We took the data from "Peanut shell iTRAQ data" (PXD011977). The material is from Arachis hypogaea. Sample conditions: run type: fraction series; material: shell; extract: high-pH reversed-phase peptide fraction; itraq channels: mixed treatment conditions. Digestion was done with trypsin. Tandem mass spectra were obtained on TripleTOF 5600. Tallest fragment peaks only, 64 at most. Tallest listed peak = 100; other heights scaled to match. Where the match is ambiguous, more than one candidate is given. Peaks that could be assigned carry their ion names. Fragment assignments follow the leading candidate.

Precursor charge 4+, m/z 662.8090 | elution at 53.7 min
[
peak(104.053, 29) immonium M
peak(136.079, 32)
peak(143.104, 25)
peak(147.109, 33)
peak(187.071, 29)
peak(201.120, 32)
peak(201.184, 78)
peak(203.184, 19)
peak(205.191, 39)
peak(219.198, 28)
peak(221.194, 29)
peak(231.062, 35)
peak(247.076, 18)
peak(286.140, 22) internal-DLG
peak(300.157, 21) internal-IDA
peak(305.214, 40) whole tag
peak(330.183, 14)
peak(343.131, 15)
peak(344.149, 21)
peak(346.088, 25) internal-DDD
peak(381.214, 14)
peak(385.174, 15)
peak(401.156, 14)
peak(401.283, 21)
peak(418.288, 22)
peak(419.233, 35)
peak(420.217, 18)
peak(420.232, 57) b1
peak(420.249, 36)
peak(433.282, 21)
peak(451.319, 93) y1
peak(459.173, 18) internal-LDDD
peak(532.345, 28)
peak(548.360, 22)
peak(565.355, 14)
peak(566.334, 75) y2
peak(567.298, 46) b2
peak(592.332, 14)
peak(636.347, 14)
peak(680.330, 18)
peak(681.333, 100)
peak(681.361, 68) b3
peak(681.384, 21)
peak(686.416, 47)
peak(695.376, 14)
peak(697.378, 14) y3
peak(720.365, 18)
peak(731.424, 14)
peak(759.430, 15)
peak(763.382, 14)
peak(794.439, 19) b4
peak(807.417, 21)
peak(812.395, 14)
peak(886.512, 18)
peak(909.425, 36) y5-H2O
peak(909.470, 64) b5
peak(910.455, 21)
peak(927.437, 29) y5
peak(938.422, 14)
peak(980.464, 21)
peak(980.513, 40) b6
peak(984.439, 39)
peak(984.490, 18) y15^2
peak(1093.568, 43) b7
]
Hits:
#1 [+304.2054]-DFNIDALLDDDLGDDMDK[+304.2054]	99%
Modified residues: an iTRAQ 8-plex tag on the N-terminus and an iTRAQ 8-plex tag on K18; Molecular formula: C99[13C]14H178N26[15N]2O42S; Error: -27.0 ppm; Matched intensity: 40%; Backbone bonds with an ion: 11 of 17; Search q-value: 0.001; Source protein: CRAL-TRIO domain-containing protein (Ahy_B03g067310, A0A445A6E5); Precursor neutral mass: 2647.207 Da; Order taken from the database: L8-G13